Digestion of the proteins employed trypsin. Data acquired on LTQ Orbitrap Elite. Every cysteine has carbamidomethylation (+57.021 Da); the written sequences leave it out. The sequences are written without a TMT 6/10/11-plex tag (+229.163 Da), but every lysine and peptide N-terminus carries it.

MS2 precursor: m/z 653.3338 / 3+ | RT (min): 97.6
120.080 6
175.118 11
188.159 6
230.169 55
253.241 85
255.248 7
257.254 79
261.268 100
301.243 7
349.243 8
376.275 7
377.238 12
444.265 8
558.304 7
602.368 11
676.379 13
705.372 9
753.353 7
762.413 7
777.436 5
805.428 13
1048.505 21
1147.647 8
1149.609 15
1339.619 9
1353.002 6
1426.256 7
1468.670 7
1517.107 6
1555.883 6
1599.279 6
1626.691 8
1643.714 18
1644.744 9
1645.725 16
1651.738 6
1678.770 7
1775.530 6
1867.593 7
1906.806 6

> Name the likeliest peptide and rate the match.
FLEGEQDMSCKR
Match confidence: 99%
Could also be: nothing close

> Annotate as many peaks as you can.
175.118 = y(1); 1339.619 = y(9); 1468.670 = y(10); 377.238 = b(1); 676.379 = b(4); 805.428 = b(5); 1048.505 = b(7); 762.413 = y(4)-NH3; 349.243 = a(1); 777.436 = a(5); 120.080 = immonium F; 230.169 = intact tag

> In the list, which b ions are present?
b1, b4, b5 and b7.

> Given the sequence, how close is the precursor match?
The theoretical m/z is 653.3340, which gives an error of -0.4 ppm.